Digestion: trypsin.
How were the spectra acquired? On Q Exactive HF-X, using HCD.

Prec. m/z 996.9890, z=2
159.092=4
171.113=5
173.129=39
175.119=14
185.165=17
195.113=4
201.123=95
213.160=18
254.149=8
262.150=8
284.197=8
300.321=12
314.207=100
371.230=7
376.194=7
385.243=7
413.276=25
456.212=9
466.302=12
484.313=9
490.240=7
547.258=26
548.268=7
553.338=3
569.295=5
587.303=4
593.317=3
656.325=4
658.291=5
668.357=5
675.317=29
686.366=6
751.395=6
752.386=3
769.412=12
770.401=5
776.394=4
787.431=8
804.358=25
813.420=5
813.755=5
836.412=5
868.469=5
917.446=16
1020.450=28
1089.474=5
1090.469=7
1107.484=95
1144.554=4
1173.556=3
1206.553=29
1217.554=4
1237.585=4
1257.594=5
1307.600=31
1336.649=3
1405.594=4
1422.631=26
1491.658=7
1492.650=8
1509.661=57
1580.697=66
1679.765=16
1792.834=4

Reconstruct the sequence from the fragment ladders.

The precursor ion (m/z 996.9890, charge 2+) has a neutral mass of 1991.963 Da.

y ladder, starting at 19.018 for water plus a proton, read from the C-terminus:
y1 175.119: +156.101 = R
y2 262.150: +87.031 = S
y3 376.194: +114.044 = N
y4 490.240: +114.046 = N
y5 547.258: +57.018 = G
y6 675.317: +128.059 = Q
y7 804.358: +129.041 = E
y8 917.446: +113.088 = L/I
y9 1020.450: +103.004 = C
y10 1107.484: +87.034 = S
y11 1206.553: +99.069 = V
y12 1307.600: +101.047 = T
y13 1422.631: +115.031 = D
y14 1509.661: +87.030 = S
y15 1580.697: +71.036 = A
y16 1679.765: +99.068 = V
Intact peptide (MH+) less the final y ion: 313.21 = a stretch of undetermined residues

b series read N-terminus first; origin at a proton (1.007):
b2 201.123: +200.116 = a gap (could be L/I + S, or T + V, in either order)
b3 314.207: +113.084 = L/I
b4 413.276: +99.069 = V
b5 484.313: +71.037 = A
b7 686.366: +202.053 = a gap (could be D + S, in either order)

The steps fix [200.116 Da]LVASDTVSCLEQGNNSR, where a mass stands for residues that they leave open. L is written for L/I.

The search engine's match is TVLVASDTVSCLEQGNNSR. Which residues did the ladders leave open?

200.116 Da is TV, whose residues add up to 200.116.
Whole peptide: calculated 1991.958 Da, measured 1991.963.

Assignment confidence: 99%
Fragment assignments:
m/z 171.113: int. VA
m/z 173.129: a2
m/z 175.119: y1
m/z 185.165: int. VL-CO
m/z 201.123: b2
m/z 213.160: int. VL
m/z 262.150: y2
m/z 284.197: int. LVA
m/z 314.207: b3
m/z 371.230: int. LVAS
m/z 376.194: y3
m/z 413.276: b4
m/z 466.302: b5-H2O
m/z 484.313: b5
m/z 490.240: y4
m/z 547.258: y5
m/z 553.338: b6-H2O
m/z 658.291: y6-NH3
m/z 668.357: b7-H2O
m/z 675.317: y6
m/z 686.366: b7
m/z 769.412: b8-H2O
m/z 804.358: y7
m/z 917.446: y8
m/z 1020.450: y9
m/z 1089.474: y10-H2O
m/z 1107.484: y10
m/z 1206.553: y11
m/z 1307.600: y12
m/z 1405.594: y13-NH3
m/z 1422.631: y13
m/z 1491.658: y14-H2O
m/z 1492.650: y14-H2O M+1
m/z 1509.661: y14
m/z 1580.697: y15
m/z 1679.765: y16